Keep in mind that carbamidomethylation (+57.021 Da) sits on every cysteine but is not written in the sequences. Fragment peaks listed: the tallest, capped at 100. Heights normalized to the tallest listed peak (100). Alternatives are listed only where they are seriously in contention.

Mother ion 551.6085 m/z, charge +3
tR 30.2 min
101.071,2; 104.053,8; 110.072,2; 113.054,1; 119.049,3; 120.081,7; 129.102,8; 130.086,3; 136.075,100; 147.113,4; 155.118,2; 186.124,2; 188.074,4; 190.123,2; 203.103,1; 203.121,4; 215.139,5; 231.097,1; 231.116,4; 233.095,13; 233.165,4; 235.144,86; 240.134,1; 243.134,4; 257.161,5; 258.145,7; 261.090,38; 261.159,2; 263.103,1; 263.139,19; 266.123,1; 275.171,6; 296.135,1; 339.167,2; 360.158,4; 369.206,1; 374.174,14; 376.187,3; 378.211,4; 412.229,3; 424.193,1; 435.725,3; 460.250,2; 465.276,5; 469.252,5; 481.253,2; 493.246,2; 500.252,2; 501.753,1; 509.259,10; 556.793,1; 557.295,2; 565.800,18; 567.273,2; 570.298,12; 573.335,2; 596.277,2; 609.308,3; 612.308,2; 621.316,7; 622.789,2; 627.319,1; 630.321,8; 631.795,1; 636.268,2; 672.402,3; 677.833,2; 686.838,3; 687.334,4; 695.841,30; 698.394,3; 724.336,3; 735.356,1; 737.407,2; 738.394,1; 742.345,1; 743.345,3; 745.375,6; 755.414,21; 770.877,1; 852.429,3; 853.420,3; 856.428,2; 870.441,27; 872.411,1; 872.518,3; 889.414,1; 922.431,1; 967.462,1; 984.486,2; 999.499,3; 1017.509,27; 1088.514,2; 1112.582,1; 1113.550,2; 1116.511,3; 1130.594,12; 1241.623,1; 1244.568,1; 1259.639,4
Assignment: YVMELFDGKTGHQK
Chance of being right: 0.99
Mods: none; Elemental formula: C74H113N19O22S; Calculated mass: 1651.8028 Da; Precursor mass error: +0.5 ppm; Intensity explained: 88%; Protein: Myomesin-1 (MYOM1, P52179); Species: Homo sapiens
What each peak is:
136.075: immonium Y
235.144: a2
261.090: internal ME
695.841: y12++
1017.509: y9
870.441: y8
755.414: y7
263.139: b2
565.800: y10++
374.174: internal MEL
233.095: internal ME-CO
1130.594: y10
570.298: y5
509.259: y9++
104.053: immonium M
630.321: y11++
129.102: y1-H2O
120.081: immonium F
621.316: y11-H2O++
258.145: y2-NH3
275.171: y2
745.375: y13++
469.252: y4
215.139: internal EL-CO
257.161: y2-H2O
233.165: internal LF-CO
203.121: internal VM-CO
147.113: y1
360.158: internal VME
231.116: internal VM
1259.639: y11
687.334: y12-NH3++
378.211: y7++
243.134: internal EL
999.499: y9-H2O
435.725: y8++
376.187: internal LFD
686.838: y12-H2O++
412.229: y3
853.420: y8-NH3
852.429: y8-H2O
130.086: y1-NH3
698.394: y6
186.124: internal GK
737.407: y7-H2O
261.159: internal LF
101.071: immonium Q
557.295: y10-H2O++ isotope
110.072: immonium H
500.252: y9-H2O++
424.193: internal TGHQ
556.793: y10-H2O++
738.394: y7-NH3
1112.582: y10-H2O
1241.623: y11-H2O
263.103: internal FD
296.135: internal TGH
369.206: y7-H2O++
266.123: internal HQ

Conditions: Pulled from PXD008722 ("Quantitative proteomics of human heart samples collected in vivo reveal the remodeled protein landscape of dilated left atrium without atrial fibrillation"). Organism: Homo sapiens. Experimental condition: material: right atrium biopsy; clinical group: mitral valve regurgitation; fraction: 5. Proteins were proteolysed with trypsin. How were the spectra acquired? On Q Exactive, using HCD.